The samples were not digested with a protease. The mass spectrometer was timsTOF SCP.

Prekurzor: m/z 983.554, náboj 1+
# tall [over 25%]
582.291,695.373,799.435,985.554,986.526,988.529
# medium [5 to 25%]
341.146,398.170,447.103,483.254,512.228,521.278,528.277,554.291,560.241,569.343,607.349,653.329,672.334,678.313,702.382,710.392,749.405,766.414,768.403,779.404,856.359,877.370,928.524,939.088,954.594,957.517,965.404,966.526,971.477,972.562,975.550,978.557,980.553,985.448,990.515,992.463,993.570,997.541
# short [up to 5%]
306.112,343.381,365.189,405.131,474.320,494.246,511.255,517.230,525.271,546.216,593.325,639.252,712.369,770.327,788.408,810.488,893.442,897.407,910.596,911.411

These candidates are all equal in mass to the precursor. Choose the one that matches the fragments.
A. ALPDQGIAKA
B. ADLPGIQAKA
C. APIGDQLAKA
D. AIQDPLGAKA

Answer: A
Matches among the b and y ions: 6 for A, 2 for B, 4 for C and 4 for D.

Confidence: 0.99
Peak labels:
b5 525.271
a6 554.291
b6 582.291
b7 695.373
y7 702.382
b8 766.414
y8 799.435
p-NH3 966.526